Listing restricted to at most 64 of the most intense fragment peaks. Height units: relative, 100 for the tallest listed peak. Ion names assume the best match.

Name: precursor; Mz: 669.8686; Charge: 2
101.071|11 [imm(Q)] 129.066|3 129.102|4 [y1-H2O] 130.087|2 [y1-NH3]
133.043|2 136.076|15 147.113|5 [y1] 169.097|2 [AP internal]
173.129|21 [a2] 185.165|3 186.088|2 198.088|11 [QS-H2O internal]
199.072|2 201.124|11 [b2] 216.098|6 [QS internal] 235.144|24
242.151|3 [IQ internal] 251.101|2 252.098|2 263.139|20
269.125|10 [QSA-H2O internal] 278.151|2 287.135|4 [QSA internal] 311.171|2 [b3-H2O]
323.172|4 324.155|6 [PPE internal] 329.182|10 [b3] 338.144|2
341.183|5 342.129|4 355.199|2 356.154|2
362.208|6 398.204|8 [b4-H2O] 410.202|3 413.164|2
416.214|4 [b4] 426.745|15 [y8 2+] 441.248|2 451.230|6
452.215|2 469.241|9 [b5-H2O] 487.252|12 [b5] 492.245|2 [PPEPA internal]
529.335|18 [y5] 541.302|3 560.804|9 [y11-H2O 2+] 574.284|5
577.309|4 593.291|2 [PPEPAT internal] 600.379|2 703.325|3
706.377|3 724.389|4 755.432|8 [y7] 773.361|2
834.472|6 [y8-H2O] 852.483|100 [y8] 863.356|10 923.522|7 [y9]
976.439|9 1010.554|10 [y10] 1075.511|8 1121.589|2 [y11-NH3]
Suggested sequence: SIQSAPPEPATLK (secure, 99%)
PTMs: none
Theoretical neutral mass: 1337.7191 Da
Explained intensity: 65%
Cleavages seen: 7 of 12
Protein match: Calpastatin (CAST, P20810)
Species: Homo sapiens
Stretches of unproven order: S1-I2, P7-E8, P9-L12

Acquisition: In terms of species, the sample is from Homo sapiens. Recorded for this sample: material: colorectal tissue, microdissected cells (FFPE); clinical group: adenoma. Fragmentation was done with HCD.